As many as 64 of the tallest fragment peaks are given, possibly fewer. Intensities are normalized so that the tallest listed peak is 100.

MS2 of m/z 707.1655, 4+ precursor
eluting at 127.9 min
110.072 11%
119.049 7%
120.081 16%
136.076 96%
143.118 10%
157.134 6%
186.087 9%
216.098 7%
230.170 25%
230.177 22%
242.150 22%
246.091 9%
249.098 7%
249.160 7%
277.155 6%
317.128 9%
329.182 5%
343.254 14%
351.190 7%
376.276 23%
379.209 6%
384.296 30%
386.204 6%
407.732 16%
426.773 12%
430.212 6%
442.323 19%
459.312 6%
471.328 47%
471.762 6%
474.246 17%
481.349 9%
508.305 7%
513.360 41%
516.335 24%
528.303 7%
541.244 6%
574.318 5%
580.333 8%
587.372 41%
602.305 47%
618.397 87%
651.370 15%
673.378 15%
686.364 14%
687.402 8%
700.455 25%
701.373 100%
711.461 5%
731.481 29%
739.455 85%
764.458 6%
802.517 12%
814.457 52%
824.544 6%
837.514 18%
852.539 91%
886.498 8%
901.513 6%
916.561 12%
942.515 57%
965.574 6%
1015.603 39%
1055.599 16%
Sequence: [TMT6plex]-IVAPELYIAVGISGAIQHLAGM[Oxidation]K[TMT6plex]
Probability: 0.99
Close rivals: none found
Calculated monoisotopic mass: 2824.6291 Da
Precursor mass error: +1.4 ppm
Cleavages seen: 11 of 22
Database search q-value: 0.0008
Species: Homo sapiens
Observed mass: 2824.633 Da
Ion assignments: 110.072 = imm H, 136.076 = imm Y, 216.098 = internal SGA, 230.170 = whole tag, 242.150 = internal GAI, 329.182 = internal ISGA, 343.254 = b1, 376.276 = y1, 379.209 = internal IQH, 442.323 = b2, 459.312 = y2-CH4SO, 513.360 = b3, 516.335 = y3-CH4SO, 580.333 = y3, 587.372 = y4-CH4SO, 651.370 = y4, 700.455 = y5-CH4SO, 711.461 = a5, 739.455 = b5, 764.458 = y5, 824.544 = a6, 837.514 = y6-CH4SO, 852.539 = b6, 901.513 = y6, 965.574 = y7-CH4SO, 1015.603 = b7

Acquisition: Species: Homo sapiens. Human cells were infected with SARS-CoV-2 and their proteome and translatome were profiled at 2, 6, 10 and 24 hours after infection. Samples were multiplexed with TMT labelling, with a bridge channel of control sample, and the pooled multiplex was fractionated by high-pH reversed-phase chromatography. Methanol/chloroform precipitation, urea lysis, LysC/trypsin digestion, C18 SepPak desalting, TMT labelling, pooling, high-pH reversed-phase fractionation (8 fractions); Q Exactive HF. Proteins were subjected to digestion with trypsin. Instrument = Q Exactive HF; fragmentation = HCD.